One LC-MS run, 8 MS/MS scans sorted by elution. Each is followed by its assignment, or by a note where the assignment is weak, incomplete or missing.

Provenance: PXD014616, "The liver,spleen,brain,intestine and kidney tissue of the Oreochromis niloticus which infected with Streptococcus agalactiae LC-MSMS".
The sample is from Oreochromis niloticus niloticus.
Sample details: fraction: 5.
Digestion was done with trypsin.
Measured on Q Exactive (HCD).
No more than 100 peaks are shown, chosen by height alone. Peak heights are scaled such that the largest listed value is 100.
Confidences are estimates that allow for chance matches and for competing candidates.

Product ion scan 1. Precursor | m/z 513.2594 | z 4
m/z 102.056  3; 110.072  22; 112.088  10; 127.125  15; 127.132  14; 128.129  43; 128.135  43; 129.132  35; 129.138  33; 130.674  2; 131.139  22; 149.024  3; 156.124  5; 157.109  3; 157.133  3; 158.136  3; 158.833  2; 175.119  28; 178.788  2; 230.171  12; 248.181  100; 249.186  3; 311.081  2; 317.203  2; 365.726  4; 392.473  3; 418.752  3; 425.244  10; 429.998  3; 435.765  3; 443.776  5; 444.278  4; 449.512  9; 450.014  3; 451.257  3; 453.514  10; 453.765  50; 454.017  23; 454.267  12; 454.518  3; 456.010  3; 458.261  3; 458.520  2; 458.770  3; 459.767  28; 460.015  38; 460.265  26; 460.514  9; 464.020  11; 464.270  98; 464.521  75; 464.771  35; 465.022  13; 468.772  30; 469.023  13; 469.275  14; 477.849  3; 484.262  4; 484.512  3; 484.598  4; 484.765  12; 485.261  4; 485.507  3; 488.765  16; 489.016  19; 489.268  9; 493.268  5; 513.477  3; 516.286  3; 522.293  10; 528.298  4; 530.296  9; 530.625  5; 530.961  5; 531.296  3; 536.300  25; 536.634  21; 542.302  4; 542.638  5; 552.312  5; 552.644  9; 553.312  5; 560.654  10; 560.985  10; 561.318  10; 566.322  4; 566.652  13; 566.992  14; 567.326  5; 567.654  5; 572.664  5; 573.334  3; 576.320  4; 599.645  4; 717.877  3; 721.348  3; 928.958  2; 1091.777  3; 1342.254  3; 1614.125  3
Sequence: no peptide assigned

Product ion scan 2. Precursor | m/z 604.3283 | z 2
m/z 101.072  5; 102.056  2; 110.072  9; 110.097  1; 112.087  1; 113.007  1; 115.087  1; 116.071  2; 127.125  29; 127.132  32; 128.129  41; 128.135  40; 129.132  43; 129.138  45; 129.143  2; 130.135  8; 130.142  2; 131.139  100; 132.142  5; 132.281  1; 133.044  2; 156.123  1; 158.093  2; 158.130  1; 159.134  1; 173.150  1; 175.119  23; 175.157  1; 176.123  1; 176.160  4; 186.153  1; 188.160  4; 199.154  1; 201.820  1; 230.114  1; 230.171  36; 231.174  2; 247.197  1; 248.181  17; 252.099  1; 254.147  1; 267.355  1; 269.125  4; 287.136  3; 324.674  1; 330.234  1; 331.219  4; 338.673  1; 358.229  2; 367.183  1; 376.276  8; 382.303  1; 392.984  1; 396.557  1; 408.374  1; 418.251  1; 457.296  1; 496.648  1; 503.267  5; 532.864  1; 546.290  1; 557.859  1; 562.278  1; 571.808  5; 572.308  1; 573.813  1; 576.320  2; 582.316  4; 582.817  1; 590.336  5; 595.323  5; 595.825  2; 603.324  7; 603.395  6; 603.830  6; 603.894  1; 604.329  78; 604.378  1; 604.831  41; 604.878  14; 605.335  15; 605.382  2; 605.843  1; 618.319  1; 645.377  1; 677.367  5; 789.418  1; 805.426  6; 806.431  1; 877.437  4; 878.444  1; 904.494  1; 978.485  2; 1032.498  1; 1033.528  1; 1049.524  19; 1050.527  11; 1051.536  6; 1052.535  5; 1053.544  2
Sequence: (tmt)-TSTASQVER
Assignment confidence: fairly confident
Theoretical neutral mass: 1206.6407 Da; Backbone bonds with an ion: 7 of 8; Protein: Protein rogdi homolog (ROGDI, A0A669EYB7)
Fragment annotation: immonium Q 101.072 | immonium E 102.056 | immonium R-NH3 112.087 | reporter ion 127.125 | reporter ion 127.132 | reporter ion 128.129 | reporter ion 128.135 | reporter ion 129.132 | reporter ion 129.138 | reporter ion 129.143 | reporter ion 130.135 | reporter ion 130.142 | reporter ion 131.139 | reporter ion iso1 132.142 | y1-NH3 158.093 | y1 175.119 | y1 iso1 176.123 | cleaved tag 230.171 | cleaved tag iso1 231.174 | y2-NH3 287.136 | b1 331.219 | b2 418.251 | b4 590.336 | parent-H2O++ 595.323 | parent-H2O++ iso1 595.825 | parent++ 604.329 | parent++ iso1 604.831 | parent++ iso2 605.335 | y5 618.319 | b5 677.367 | b6 805.426 | b6 iso1 806.431 | y8 877.437 | y8 iso1 878.444 | b7 904.494 | b8 1033.528

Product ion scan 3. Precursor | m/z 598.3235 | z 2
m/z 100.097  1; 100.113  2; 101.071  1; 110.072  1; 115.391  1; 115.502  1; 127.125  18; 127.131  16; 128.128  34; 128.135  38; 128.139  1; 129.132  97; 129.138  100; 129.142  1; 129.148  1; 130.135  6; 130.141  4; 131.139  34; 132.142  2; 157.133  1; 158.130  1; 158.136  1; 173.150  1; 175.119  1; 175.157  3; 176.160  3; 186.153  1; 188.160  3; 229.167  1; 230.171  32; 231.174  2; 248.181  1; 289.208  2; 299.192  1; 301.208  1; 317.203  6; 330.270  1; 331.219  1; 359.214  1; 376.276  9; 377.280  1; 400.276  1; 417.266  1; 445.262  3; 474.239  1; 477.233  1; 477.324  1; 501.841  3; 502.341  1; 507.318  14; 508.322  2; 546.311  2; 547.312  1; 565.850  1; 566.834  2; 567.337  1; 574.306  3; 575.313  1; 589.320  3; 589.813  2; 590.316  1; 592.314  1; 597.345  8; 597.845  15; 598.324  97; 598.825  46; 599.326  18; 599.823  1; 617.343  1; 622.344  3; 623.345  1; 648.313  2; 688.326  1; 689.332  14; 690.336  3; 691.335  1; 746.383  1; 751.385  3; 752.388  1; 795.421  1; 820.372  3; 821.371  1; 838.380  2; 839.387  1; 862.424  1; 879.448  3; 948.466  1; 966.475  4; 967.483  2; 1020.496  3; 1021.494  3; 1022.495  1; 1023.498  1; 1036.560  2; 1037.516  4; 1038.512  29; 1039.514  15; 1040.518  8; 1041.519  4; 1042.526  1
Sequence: none found

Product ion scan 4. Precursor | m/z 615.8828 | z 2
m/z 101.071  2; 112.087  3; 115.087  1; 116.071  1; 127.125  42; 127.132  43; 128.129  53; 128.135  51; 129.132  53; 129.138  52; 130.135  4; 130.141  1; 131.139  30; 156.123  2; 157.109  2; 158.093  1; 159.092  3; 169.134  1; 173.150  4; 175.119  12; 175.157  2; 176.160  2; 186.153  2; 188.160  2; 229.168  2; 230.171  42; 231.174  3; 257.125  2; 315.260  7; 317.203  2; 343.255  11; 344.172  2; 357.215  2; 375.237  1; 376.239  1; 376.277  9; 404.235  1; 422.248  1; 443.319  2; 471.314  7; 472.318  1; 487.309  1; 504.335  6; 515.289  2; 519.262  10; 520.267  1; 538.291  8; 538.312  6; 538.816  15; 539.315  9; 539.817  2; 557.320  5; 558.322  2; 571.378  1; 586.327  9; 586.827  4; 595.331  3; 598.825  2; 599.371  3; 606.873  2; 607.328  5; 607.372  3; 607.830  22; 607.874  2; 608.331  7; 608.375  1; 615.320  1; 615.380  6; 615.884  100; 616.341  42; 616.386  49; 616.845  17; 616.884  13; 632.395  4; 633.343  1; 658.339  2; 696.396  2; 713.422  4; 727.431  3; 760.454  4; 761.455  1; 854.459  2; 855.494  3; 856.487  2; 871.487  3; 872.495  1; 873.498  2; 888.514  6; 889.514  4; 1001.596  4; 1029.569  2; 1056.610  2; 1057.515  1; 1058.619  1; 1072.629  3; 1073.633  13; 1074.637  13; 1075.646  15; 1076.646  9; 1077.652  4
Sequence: no reliable match

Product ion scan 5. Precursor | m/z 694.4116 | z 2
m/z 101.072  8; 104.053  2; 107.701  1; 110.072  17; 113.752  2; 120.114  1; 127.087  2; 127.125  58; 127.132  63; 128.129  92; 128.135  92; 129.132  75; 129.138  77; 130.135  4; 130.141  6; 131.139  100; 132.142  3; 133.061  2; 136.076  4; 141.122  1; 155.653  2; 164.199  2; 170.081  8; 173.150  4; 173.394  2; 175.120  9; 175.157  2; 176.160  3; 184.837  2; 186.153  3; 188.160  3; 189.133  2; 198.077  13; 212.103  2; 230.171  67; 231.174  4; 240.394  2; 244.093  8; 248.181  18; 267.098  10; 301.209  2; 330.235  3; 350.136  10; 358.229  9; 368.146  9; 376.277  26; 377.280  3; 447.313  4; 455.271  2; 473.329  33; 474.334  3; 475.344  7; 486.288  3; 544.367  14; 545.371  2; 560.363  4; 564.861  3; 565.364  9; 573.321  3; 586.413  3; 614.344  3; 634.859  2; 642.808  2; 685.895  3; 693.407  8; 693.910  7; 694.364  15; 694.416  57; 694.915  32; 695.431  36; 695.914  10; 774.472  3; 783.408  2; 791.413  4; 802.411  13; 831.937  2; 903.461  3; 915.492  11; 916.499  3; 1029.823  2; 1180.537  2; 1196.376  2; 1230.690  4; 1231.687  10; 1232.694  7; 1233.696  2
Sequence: (tmt)-QQQGMLPK(tmt)
Assignment confidence: leaning
Fragment annotation: immonium Q 101.072 | immonium M 104.053 | reporter ion 127.125 | reporter ion 127.132 | reporter ion 128.129 | reporter ion 128.135 | reporter ion 129.132 | reporter ion 129.138 | reporter ion 130.135 | reporter ion 130.141 | reporter ion 131.139 | reporter ion iso1 132.142 | cleaved tag 230.171 | cleaved tag iso1 231.174 | a1 330.235 | b1 358.229 | y1 376.277 | y1 iso1 377.280 | y2 473.329 | y2 iso1 474.334 | b2 486.288 | y3 586.413 | b3 614.344 | parent-NH3++ 685.895 | parent++ 694.416 | parent++ iso1 694.915 | y5 774.472 | b5 802.411 | b6 915.492 | b6 iso1 916.499

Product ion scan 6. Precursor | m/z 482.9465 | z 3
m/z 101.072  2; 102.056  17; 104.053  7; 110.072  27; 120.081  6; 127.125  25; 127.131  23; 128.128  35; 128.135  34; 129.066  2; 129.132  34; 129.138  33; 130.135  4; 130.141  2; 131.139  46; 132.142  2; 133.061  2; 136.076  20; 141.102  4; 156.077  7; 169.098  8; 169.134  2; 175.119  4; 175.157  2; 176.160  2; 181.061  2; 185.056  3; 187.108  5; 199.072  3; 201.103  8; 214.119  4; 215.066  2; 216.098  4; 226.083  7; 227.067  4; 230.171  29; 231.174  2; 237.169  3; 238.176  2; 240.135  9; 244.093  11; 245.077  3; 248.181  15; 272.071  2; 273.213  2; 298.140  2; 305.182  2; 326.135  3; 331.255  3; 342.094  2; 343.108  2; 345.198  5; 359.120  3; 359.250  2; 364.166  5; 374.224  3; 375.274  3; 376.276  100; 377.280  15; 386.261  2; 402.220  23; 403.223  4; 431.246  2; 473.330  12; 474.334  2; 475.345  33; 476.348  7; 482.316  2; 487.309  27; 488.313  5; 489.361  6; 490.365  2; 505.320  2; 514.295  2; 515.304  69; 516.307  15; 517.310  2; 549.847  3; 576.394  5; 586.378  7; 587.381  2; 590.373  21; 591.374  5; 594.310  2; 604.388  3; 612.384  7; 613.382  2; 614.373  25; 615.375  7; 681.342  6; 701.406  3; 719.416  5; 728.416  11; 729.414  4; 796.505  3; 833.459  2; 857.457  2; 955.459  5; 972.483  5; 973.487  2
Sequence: (tmt)-IQQEEDVK(tmt)
Assignment confidence: tentative
Fragment annotation: immonium Q 101.072 | immonium E 102.056 | reporter ion 127.125 | reporter ion 127.131 | reporter ion 128.128 | reporter ion 128.135 | reporter ion 129.132 | reporter ion 129.138 | reporter ion 130.135 | reporter ion 130.141 | reporter ion 131.139 | reporter ion iso1 132.142 | cleaved tag 230.171 | cleaved tag iso1 231.174 | y2++ 238.176 | y1-NH3 359.250 | y1 376.276 | y1 iso1 377.280 | y2 475.345 | y2 iso1 476.348 | y3 590.373 | y3 iso1 591.374 | y4-H2O 701.406 | y4 719.416 | b4 728.416 | b4 iso1 729.414 | b5 857.457 | b6-NH3 955.459 | b6 972.483 | b6 iso1 973.487

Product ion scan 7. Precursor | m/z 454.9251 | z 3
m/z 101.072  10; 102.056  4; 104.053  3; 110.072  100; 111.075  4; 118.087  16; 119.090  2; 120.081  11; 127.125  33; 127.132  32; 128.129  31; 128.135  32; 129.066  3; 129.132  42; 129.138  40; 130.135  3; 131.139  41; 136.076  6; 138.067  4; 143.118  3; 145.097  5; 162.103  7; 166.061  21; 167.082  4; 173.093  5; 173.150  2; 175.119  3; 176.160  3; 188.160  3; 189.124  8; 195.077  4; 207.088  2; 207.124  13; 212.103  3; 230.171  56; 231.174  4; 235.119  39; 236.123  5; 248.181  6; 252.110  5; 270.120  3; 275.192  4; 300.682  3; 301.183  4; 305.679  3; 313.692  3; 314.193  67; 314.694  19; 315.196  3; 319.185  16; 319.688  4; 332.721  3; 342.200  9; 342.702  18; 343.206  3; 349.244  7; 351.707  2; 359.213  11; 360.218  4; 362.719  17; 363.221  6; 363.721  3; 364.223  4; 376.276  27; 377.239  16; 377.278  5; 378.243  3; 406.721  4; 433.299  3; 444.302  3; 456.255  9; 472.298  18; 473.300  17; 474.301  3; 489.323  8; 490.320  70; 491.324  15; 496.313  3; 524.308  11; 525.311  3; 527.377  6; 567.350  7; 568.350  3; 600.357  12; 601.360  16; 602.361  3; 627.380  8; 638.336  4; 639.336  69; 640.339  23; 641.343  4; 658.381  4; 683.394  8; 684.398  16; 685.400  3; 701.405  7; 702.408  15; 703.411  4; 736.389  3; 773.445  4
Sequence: (tmt)-FFDPHNK(tmt)
Assignment confidence: leaning
Fragment annotation: immonium H 110.072 | immonium H iso1 111.075 | immonium F 120.081 | reporter ion 127.125 | reporter ion 127.132 | reporter ion 128.129 | reporter ion 128.135 | reporter ion 129.132 | reporter ion 129.138 | reporter ion 130.135 | reporter ion 131.139 | int PH-CO 207.124 | cleaved tag 230.171 | cleaved tag iso1 231.174 | int PH 235.119 | int PH iso1 236.123 | int HN 252.110 | y3-NH3++ 305.679 | y3++ 314.193 | y3++ iso1 314.694 | y3++ iso2 315.196 | a1 349.244 | y4++ 362.719 | y4++ iso1 363.221 | y4++ iso2 363.721 | y1 376.276 | b1 377.239 | y1 iso1 377.278 | b1 iso1 378.243 | y2 490.320 | y2 iso1 491.324 | a2 496.313 | b2 524.308 | b2 iso1 525.311 | y3 627.380 | b3 639.336 | b3 iso1 640.339 | b3 iso2 641.343 | b4 736.389

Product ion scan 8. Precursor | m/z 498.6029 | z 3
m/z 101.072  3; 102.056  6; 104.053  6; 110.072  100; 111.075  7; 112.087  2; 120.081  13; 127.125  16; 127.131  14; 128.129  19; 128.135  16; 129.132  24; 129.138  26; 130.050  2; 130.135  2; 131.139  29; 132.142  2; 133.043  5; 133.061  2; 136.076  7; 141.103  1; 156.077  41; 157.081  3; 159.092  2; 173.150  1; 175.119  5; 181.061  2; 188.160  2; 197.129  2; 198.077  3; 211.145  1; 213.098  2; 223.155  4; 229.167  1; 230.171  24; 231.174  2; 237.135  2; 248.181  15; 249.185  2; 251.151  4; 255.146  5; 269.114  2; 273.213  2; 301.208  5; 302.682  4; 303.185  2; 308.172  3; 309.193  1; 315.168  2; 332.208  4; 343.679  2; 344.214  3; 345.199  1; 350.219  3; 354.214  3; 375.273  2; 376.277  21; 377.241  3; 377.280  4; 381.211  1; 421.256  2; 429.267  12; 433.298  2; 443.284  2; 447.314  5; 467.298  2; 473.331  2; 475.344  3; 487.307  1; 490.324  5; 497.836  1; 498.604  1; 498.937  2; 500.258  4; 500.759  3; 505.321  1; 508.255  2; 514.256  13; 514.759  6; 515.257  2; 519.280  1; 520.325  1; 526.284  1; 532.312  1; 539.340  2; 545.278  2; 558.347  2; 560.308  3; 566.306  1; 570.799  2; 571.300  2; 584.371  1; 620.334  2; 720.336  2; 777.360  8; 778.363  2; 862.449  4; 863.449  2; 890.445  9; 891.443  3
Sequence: unassigned